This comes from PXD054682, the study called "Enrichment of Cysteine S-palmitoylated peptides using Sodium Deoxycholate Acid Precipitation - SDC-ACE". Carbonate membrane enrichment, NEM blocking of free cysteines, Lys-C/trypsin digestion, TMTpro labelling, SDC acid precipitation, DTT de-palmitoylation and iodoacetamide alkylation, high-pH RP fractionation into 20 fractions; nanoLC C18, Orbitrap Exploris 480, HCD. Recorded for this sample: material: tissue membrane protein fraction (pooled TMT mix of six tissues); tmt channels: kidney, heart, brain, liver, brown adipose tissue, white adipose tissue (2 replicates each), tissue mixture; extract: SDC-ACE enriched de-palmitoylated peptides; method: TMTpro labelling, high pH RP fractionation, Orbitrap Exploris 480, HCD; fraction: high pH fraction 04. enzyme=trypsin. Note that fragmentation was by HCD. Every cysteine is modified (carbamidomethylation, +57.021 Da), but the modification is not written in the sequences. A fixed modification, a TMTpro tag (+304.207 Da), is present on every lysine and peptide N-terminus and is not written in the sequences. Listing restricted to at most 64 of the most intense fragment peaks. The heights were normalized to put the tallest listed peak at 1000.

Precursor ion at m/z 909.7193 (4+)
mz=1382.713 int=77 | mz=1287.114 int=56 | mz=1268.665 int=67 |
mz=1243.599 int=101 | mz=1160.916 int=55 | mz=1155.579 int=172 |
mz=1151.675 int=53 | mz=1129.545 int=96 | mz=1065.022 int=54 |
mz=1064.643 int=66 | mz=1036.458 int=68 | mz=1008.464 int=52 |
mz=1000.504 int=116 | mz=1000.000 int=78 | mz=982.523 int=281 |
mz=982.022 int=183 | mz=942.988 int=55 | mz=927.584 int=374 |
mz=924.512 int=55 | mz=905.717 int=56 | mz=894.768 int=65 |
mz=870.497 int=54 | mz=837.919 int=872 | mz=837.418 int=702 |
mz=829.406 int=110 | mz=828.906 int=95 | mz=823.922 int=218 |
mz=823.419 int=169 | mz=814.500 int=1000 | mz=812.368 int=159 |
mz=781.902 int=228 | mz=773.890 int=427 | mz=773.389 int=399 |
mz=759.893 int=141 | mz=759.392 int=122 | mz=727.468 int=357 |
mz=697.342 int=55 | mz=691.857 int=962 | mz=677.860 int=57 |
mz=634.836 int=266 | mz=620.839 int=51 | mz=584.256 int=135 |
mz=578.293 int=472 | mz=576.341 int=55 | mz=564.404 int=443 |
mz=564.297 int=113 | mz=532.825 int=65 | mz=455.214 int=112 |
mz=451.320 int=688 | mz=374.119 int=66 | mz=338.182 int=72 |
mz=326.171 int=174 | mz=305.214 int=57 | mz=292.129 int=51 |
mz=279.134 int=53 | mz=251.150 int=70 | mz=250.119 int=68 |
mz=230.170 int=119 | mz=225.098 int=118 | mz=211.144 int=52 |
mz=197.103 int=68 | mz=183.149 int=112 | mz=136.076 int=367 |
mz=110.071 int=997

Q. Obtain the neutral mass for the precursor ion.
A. Using (m/z − 1.00728) × 4, the mass is 3634.848 Da.

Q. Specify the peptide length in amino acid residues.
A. 24 residues long.

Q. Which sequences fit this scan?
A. RIECYEINYQPLDEELDSHLSYIK [99%]

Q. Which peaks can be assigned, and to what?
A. 110.07 (immonium H), 136.08 (immonium Y), 183.15 (int PL-CO), 197.10 (int SH-CO), 211.14 (int PL), 225.10 (int SH), 251.15 (int HL), 292.13 (int YQ), 305.21 (tag ion), 326.17 (int PLD), 338.18 (int SHL), 374.12 (int DEE), 451.32 (y1), 455.21 (int PLDE), 532.83 (y6(2+)), 564.40 (y2), 576.34 (y7(2+)), 578.29 (b6(2+)), 584.26 (int PLDEE), 634.84 (b7(2+)), 691.86 (b8(2+)), 697.34 (int PLDEEL), 727.47 (y3), 773.39 (b9(2+)), 773.89 (b9(2+) 13C), 814.50 (y4), 828.91 (b10-NH3(2+)), 829.41 (b10-NH3(2+) 13C), 837.42 (b10(2+)), 837.92 (b10(2+) 13C), 927.58 (y5), 982.02 (y14(2+)), 982.52 (y14(2+) 13C), 1000.00 (b13(2+)), 1000.50 (b13(2+) 13C), 1064.64 (y6), 1151.68 (y7), 1155.58 (b6), 1268.67 (b7), 1382.71 (b8)